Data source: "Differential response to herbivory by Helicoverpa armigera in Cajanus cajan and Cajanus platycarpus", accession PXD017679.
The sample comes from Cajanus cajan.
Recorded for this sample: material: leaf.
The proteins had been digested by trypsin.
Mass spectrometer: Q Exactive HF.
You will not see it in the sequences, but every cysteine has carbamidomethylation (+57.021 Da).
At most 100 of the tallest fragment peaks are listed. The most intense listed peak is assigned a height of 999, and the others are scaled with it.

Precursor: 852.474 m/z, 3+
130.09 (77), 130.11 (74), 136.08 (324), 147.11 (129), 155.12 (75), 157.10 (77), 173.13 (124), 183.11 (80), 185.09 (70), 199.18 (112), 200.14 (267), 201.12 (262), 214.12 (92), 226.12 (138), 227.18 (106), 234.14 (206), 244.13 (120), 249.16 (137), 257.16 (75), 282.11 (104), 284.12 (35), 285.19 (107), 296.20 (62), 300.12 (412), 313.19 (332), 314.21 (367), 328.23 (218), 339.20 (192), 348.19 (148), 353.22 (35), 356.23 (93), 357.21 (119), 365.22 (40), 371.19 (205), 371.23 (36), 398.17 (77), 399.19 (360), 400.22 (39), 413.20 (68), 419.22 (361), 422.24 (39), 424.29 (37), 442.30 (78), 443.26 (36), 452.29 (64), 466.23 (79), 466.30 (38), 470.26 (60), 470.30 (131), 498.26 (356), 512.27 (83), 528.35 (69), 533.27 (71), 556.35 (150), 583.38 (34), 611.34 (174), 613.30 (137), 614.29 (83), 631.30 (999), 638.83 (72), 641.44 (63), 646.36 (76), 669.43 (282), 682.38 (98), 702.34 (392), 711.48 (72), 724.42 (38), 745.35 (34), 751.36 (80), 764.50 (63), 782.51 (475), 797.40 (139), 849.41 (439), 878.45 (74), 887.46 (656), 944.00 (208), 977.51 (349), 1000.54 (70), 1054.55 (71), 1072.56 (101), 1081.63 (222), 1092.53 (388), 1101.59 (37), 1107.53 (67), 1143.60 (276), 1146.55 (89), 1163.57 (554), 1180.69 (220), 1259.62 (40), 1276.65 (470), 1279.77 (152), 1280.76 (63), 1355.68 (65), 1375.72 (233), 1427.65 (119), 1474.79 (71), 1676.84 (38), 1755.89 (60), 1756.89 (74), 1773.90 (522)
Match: AKGVSLLLPSDVVIADKFAPDANSK
Match confidence: 0.99
Modified residues: none; Chemical formula: C115H191N29O36; Intensity explained: 77%; Backbone bonds with an ion: 21 of 24; Protein: Phosphoglycerate kinase (KK1_046179, A0A151QRT5); Organism: Cajanus cajan; Measured neutral mass: 2554.400 Da
Fragment annotation:
y1-NH3	130.09
y1	147.11
GV internal	157.10
SL-CO internal	173.13
b2-NH3	183.11
PS internal	185.09
LL-CO internal	199.18
b2	200.14
SL internal	201.12
LL internal	227.18
y2	234.14
DK internal	244.13
b3	257.16
PSD-H2O internal	282.11
APD internal	284.12
KGV internal	285.19
SLL-H2O internal	296.20
PSD internal	300.12
SLL internal	314.21
a4	328.23
b4-NH3	339.20
y3	348.19
b4	356.23
GVSL internal	357.21
PDAN internal	398.17
PSDV internal	399.19
LPSD internal	413.20
y4	419.22
b5	443.26
PSDVV internal	498.26
a6	528.35
b6	556.35
PSDVVI internal	611.34
y6-H2O	613.30
y6	631.30
y12++	638.83
a7	641.44
b7	669.43
y7	702.34
b8-H2O	764.50
b8	782.51
y8	849.41
y17-H2O++	878.45
y17++	887.46
y18++	944.00
y9	977.51
y19++	1000.54
b11	1081.63
y10	1092.53
y11-NH3	1146.55
y11	1163.57
b12	1180.69
y12-NH3	1259.62
y12	1276.65
y13	1375.72
y14	1474.79
y16	1676.84
y17-H2O	1755.89
y17-NH3	1756.89
y17	1773.90